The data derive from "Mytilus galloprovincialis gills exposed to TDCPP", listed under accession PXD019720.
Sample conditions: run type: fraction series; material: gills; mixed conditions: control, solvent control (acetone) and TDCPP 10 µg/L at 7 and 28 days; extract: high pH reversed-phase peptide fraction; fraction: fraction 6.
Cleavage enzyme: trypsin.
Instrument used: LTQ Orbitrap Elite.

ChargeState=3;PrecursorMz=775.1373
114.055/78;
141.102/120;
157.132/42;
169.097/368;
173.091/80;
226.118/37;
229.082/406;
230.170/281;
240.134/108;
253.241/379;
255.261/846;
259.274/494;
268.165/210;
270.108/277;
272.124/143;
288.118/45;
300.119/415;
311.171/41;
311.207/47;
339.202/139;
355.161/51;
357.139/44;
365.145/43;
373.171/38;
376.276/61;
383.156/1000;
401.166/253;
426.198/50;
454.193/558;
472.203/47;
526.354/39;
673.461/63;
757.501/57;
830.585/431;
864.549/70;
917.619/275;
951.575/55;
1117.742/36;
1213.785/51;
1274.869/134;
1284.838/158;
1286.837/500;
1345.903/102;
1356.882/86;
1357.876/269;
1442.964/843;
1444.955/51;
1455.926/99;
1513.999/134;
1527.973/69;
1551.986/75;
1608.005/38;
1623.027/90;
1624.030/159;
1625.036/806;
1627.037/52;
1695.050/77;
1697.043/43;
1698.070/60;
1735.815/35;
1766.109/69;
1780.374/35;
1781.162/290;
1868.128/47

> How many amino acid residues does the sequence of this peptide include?
Its length is 17 residues.

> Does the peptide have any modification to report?
Yes. Modification entry: acetylation on the N-terminus, a TMT 6/10/11-plex tag on K13, a TMT 6/10/11-plex tag on K16 and a TMT 6/10/11-plex tag on K17.

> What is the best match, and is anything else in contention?
(ac)-ADATAAPAVAPAK(tmt)SPK(tmt)K(tmt) [99%]

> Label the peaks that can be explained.
383.156 (b4-H2O+) | 1442.964 (y7+) | 454.193 (b5-H2O+) | 830.585 (y3+) | 300.119 (b3+) | 229.082 (b2+) | 169.097 (int AP) | 1781.162 (y11+) | 230.170 (tag ion) | 270.108 (int DAT-H2O) | 917.619 (y4+) | 401.166 (b4+) | 268.165 (int PAV) | 272.124 (a3+) | 339.202 (int APAV) | 1513.999 (y8+) | 1274.869 (y5+) | 141.102 (int AP-CO) | 240.134 (int AAP) | 1345.903 (y6+) | 173.091 (int AT) | 114.055 (b1+) | 673.461 (y6++) | 376.276 (y1+) | 757.501 (y8++) | 472.203 (b5+) | 288.118 (int DAT) | 311.171 (int AAPA) | 526.354 (int PAK(tmt)) | 373.171 (a4+)

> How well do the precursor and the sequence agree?
The error is +0.9 ppm, given a calculated m/z of 775.1366.

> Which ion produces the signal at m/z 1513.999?
m/z 1513.999 is y8+: the last 8 residues (APAKSPKK), charge 1+.